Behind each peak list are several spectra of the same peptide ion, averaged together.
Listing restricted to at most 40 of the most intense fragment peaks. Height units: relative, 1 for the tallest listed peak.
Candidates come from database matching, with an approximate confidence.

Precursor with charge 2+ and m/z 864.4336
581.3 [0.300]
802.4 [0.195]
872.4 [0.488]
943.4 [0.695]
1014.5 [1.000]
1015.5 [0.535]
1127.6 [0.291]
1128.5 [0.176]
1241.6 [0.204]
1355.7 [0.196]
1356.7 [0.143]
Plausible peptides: {"EATANNLAAAGYTGYLK": "fairly high, 90%"}
PTMs: none
Theoretical neutral mass: 1726.8526 Da
Explained intensity: 95%
Bond coverage: 7 of 16
Ions assigned: 581.3 y(5), 872.4 y(8), 943.4 y(9), 1014.5 y(10), 1015.5 y(10) iso1, 1127.6 y(11), 1128.5 y(11) iso1, 1241.6 y(12), 1355.7 y(13), 1356.7 y(13) iso1

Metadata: Material from Zea mays was analysed. The fragmentation method was HCD. The fragment scans are low resolution (about ±0.5 m/z).